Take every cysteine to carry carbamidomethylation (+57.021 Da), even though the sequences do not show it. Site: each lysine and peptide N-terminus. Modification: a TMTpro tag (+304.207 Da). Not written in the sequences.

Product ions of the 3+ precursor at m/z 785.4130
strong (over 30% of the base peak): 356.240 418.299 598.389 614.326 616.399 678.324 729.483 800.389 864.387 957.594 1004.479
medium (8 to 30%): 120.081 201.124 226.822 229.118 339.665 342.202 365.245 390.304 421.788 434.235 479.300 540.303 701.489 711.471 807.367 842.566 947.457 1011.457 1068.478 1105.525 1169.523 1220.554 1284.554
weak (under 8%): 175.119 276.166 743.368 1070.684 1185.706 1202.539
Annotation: immonium F 120.081; y1 175.119; internal-ID-CO 201.124; internal-ID 229.118; y2 276.166; y6++ 339.665; internal-IID 342.202; a1 390.304; b1 418.299; y4 434.235; internal-PTIID 540.303; b3-H2O 598.389; y6-CH4SO 614.326; b3 616.399; y6 678.324; a4 701.489; b4-H2O 711.471; b4 729.483; y7-CH4SO 743.368; y8-CH4SO 800.389; y7 807.367; b5 842.566; y8 864.387; y9-CH4SO 947.457; b6 957.594; y10-CH4SO 1004.479; y9 1011.457; y10 1068.478; b7 1070.684; y11-CH4SO 1105.525; y11 1169.523; b8 1185.706; y12-CH4SO 1220.554; y12 1284.554
Best hit: LPTIIDIDTGFGEPM(+15.99)SATR [99%]
Calculated monoisotopic mass: 2353.2160 Da; Backbone bonds with an ion: 15 of 18; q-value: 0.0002; Residues whose order the peaks leave open: P2-T3, P14-M15, S16-A17

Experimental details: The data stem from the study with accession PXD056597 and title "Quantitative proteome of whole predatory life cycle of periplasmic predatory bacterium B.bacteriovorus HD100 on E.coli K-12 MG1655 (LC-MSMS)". The biological source of the sample is Bdellovibrio bacteriovorus HD100. Sample details: strain: HD100 and K-12 MG1655; material: cell pellet; genotype: wild type; medium: Ca/HEPES buffer. Proteins were proteolysed with trypsin. Data acquired on Orbitrap Fusion Lumos.